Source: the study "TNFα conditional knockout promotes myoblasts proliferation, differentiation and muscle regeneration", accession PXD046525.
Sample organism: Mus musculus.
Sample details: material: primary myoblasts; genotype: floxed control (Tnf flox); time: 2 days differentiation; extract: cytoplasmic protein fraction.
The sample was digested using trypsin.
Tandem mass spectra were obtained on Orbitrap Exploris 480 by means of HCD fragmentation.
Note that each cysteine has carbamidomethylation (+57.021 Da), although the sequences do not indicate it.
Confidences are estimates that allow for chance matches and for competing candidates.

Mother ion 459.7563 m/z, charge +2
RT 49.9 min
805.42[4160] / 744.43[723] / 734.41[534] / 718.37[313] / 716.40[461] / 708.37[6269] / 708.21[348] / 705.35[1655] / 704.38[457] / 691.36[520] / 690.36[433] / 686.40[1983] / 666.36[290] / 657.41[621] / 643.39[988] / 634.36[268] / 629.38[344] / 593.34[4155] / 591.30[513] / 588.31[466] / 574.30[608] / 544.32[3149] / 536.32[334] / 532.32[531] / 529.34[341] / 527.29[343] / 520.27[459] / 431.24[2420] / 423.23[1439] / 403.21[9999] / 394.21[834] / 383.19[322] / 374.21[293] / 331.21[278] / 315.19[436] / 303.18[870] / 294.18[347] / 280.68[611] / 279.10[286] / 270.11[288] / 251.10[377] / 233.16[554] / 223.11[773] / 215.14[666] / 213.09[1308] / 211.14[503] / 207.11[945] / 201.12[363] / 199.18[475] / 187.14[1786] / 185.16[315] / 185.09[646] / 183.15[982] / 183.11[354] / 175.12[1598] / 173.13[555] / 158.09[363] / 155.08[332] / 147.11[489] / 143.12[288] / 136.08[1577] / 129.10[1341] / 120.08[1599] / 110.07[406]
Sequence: LPDGLFTR (confidence 99%)
Modified residues: none; Elemental formula: C42H67N11O12; Matched intensity: 52%; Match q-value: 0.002; From protein: Arf-GAP with Rho-GAP domain, ANK repeat and PH domain-containing protein 1 (Arap1, Q4LDD4); Location: 1040-1047; Taxon: Mus musculus; Measured neutral mass: 917.498 Da; Order not fixed by the main ion series: F6-T7
Annotation:
m/z 403.21: y7++
m/z 708.37: y6
m/z 805.42: y7
m/z 593.34: y5
m/z 120.08: imm F
m/z 175.12: y1
m/z 423.23: y3
m/z 213.09: internal PD
m/z 183.15: a2
m/z 394.21: y7-H2O++
m/z 185.09: internal PD-CO
m/z 211.14: b2
m/z 690.36: y6-H2O
m/z 158.09: y1-NH3
m/z 536.32: y4
m/z 383.19: b4
m/z 270.11: internal PDG